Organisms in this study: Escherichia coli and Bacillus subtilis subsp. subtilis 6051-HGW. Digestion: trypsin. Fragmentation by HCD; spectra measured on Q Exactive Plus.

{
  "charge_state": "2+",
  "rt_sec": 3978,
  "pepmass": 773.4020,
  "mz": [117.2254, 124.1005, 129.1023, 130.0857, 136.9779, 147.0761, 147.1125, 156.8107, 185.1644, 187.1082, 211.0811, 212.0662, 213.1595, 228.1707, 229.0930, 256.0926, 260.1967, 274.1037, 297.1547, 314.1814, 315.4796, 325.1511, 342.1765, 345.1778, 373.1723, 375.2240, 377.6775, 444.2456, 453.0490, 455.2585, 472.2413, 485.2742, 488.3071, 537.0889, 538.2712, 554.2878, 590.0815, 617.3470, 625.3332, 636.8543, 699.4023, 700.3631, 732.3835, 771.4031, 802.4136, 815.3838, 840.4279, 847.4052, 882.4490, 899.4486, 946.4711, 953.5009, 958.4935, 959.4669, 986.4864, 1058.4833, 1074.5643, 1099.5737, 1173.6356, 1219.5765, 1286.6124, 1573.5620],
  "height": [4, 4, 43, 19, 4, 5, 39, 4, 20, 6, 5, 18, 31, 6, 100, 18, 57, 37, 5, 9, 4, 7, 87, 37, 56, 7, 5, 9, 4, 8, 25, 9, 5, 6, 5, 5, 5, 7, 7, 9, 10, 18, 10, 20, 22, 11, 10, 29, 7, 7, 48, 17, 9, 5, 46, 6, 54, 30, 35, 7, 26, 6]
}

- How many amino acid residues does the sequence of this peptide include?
  A total of 14 residues.

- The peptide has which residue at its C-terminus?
  Lysine [K].

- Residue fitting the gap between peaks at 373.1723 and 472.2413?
  Measured gap 99.0690 versus residue mass 99.0684: a match to valine (V).

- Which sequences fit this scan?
  ASDVVKVDDELDLK
Est. probability: 99%

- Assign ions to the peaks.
    260.20 y2
  373.17 b4
  1074.56 y9
  946.47 y8
  129.10 y1-18
  147.11 y1
  274.10 b3
  345.18 a4
  1173.64 y10
  847.41 y7
  1286.61 b12
  472.24 b5
  130.09 y1-17
  256.09 b3-18
  699.40 b7
  732.38 y6
  636.85 y11^2
  444.25 a5
  617.35 y5
  375.22 y3
  228.17 int. VK
  488.31 y4